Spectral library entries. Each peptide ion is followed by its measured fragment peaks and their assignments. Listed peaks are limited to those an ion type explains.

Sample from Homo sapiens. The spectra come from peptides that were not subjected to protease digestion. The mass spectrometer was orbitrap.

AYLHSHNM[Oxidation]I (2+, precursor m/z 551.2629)
Masse 86.098, Int. 471 = Imm-L/I; Masse 87.056, Int. 73 = Imm-N
Masse 110.072, Int. 279 = Imm-H; Masse 136.076, Int. 999 = Imm-Y
Masse 207.113, Int. 705 = a2; Masse 215.139, Int. 73 = y2-CH4SO
Masse 235.108, Int. 403 = b2; Masse 279.139, Int. 82 = y2
Masse 345.672, Int. 121 = y6-CH4SO²⁺; Masse 368.666, Int. 72 = y6-H2O²⁺
Masse 377.669, Int. 116 = y6²⁺; Masse 412.197, Int. 470 = b7²⁺
Masse 434.213, Int. 78 = y7²⁺; Masse 485.715, Int. 102 = b8²⁺
Masse 486.182, Int. 72 = internal-SHNM[Oxidation]; Masse 530.240, Int. 78 = y4
Masse 553.274, Int. 103 = y5-CH4SO; Masse 617.271, Int. 124 = y5
Masse 690.336, Int. 183 = y6-CH4SO; Masse 709.346, Int. 67 = b6
Masse 754.331, Int. 229 = y6; Masse 803.416, Int. 92 = y7-CH4SO
Masse 867.414, Int. 88 = y7
Confidence: firm

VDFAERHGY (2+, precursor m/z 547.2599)
Masse 72.082, Int. 999 = Imm-V; Masse 84.045, Int. 46 = Imm-E-H2O
Masse 88.040, Int. 28 = Imm-D; Masse 102.056, Int. 38 = Imm-E
Masse 110.072, Int. 225 = Imm-H; Masse 112.088, Int. 35 = Imm-R-NH3
Masse 120.081, Int. 642 = Imm-F; Masse 136.076, Int. 169 = Imm-Y
Masse 173.093, Int. 13 = internal-AE-CO; Masse 182.082, Int. 81 = y1
Masse 187.108, Int. 185 = a2; Masse 191.118, Int. 56 = internal-FA-CO
Masse 195.089, Int. 26 = internal-HG; Masse 201.088, Int. 15 = internal-AE
Masse 215.103, Int. 166 = b2; Masse 219.113, Int. 28 = internal-FA
Masse 235.108, Int. 116 = internal-DF-CO; Masse 239.103, Int. 40 = y2
Masse 263.104, Int. 37 = internal-DF; Masse 357.190, Int. 23 = internal-AER
Masse 362.172, Int. 19 = b3; Masse 376.161, Int. 58 = y3
Masse 732.342, Int. 48 = y6; Masse 862.391, Int. 12 = y7-NH3
Masse 879.412, Int. 108 = y7
Confidence: firm

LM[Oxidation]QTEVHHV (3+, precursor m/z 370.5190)
Masse 84.045, Int. 250 = Imm-E-H2O; Masse 86.097, Int. 999 = Imm-L/I
Masse 101.072, Int. 94 = Imm-Q; Masse 102.056, Int. 205 = Imm-E
Masse 110.072, Int. 817 = Imm-H; Masse 118.087, Int. 95 = y1
Masse 196.606, Int. 38 = y3²⁺; Masse 197.129, Int. 125 = b2-CH4SO
Masse 237.136, Int. 109 = y2-H2O; Masse 246.141, Int. 68 = y4²⁺
Masse 255.146, Int. 555 = y2; Masse 261.127, Int. 140 = b2
Masse 275.125, Int. 200 = internal-HH; Masse 276.102, Int. 71 = internal-M[Oxidation]Q
Masse 301.657, Int. 56 = y5-H2O²⁺; Masse 374.195, Int. 98 = y3-H2O
Masse 389.187, Int. 44 = b3; Masse 392.205, Int. 311 = y3
Masse 416.211, Int. 58 = y7-H2O²⁺; Masse 416.703, Int. 111 = y7-NH3²⁺
Masse 467.226, Int. 37 = internal-TEVH; Masse 472.221, Int. 35 = b4-H2O
Masse 491.274, Int. 106 = y4; Masse 602.303, Int. 75 = y5-H2O
Masse 620.317, Int. 76 = y5; Masse 721.362, Int. 136 = y6
Masse 832.394, Int. 46 = y7-NH3
Confidence: firm

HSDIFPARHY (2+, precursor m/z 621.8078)
Masse 86.097, Int. 67 = Imm-L/I; Masse 110.072, Int. 999 = Imm-H
Masse 112.087, Int. 15 = Imm-R-NH3; Masse 136.076, Int. 44 = Imm-Y
Masse 197.105, Int. 61 = a2; Masse 225.099, Int. 249 = b2
Masse 229.118, Int. 20 = internal-DI; Masse 316.151, Int. 20 = internal-SDI
Masse 319.141, Int. 78 = y2; Masse 322.114, Int. 39 = b3-H2O
Masse 325.198, Int. 32 = internal-PAR; Masse 340.126, Int. 140 = b3
Masse 425.215, Int. 62 = a4; Masse 453.211, Int. 75 = b4
Masse 453.736, Int. 15 = b8-H2O²⁺; Masse 458.217, Int. 24 = y3-NH3
Masse 462.739, Int. 22 = b8²⁺; Masse 472.268, Int. 16 = internal-FPAR
Masse 522.266, Int. 17 = b9-H2O²⁺; Masse 531.267, Int. 46 = b9²⁺
Masse 546.285, Int. 17 = y4; Masse 582.269, Int. 20 = b5-H2O
Masse 600.281, Int. 32 = b5; Masse 612.800, Int. 152 = p-H2O²⁺
Masse 626.303, Int. 46 = y5-NH3; Masse 643.333, Int. 246 = y5
Masse 790.402, Int. 227 = y6; Masse 903.485, Int. 285 = y7
Masse 1018.517, Int. 249 = y8; Masse 1105.544, Int. 366 = y9
Confidence: firm

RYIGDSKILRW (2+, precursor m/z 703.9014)
Masse 112.087, Int. 49 = Imm-R-NH3; Masse 136.076, Int. 44 = Imm-Y
Masse 303.147, Int. 22 = b2-NH3; Masse 344.172, Int. 44 = y2-NH3
Masse 458.254, Int. 53 = b8-H2O²⁺; Masse 467.262, Int. 27 = b8²⁺
Masse 523.803, Int. 38 = b9²⁺; Masse 588.280, Int. 66 = b5-NH3
Masse 593.345, Int. 91 = b10-NH3²⁺; Masse 601.856, Int. 439 = b10²⁺
Masse 605.306, Int. 480 = b5; Masse 625.853, Int. 26 = y10²⁺
Masse 692.341, Int. 31 = b6; Masse 694.897, Int. 138 = p-H2O²⁺
Masse 695.387, Int. 999 = p-NH3²⁺; Masse 785.462, Int. 23 = y6-NH3
Masse 802.494, Int. 451 = y6; Masse 820.435, Int. 46 = b7
Masse 905.526, Int. 31 = a8; Masse 915.514, Int. 28 = b8-H2O
Masse 933.506, Int. 66 = b8; Masse 974.540, Int. 71 = y8
Masse 1046.600, Int. 78 = b9; Masse 1087.628, Int. 56 = y9
Masse 1250.693, Int. 172 = y10
Confidence: firm